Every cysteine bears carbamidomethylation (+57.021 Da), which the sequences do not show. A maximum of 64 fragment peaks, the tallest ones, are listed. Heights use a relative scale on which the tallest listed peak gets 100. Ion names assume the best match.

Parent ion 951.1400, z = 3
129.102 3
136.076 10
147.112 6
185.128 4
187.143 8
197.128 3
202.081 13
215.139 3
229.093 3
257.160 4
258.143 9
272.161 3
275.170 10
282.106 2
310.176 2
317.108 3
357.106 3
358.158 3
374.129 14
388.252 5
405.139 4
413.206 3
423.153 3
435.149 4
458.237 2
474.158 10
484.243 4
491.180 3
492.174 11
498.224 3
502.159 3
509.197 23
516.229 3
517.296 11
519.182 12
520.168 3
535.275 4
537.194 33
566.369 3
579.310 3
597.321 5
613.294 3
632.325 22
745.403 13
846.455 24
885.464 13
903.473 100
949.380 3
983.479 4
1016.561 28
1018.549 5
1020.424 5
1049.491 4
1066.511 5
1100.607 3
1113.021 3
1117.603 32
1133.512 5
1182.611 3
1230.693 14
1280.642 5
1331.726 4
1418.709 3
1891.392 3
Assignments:
- 147.11: y1 +K
- 275.17: y2 +Q
- 388.25: y3 +I
- 517.30: y4 +E
- 632.33: y5 +D
- 745.40: y6 +I
- 846.46: y7 +T
- 903.47: y8 +G
- 1016.56: y9 +I
- 1117.60: y10 +T
- 1230.69: y11 +L
- 1331.73: y12 +T
- 202.08: b2 +NS
- 317.11: b3 +D
- 374.13: b4 +G
- 537.19: b5 +Y
- 949.38: b9
- 1020.42: b10 +A
- 1133.51: b11 +L
- 129.10: y1-H2O
- 257.16: y2-H2O
- 258.14: y2-NH3
- 885.46: y8-H2O
- 357.11: b4-NH3
- 519.18: b5-H2O
- 520.17: b5-NH3
- 509.20: a5
- 185.13: LA internal
- 187.14: TL-CO internal
- 197.13: TL-H2O internal
- 215.14: TL internal
- 229.09: NN internal
- 272.16: SLA internal
- 358.16: IDE internal
- 423.15: SDGY internal
- 597.32: PDSLAL internal
- 136.08: imm Y
Sequence: NSDGYPDSLALANNSTLTIGTIDEIQK picked at isotope +1 90%
Modifications: none; Chemical formula: C121H196N32O47; Theoretical neutral mass: 2849.3931 Da; Matched intensity: 81%; Backbone bonds with an ion: 19 of 26; Taxon: Homo sapiens; Precursor neutral mass: 2850.398 Da (M+1 peak); Order not shown by the fragments: N1-S2, P6-L9, A12-S15

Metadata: organism=Homo sapiens. Fragmented by HCD.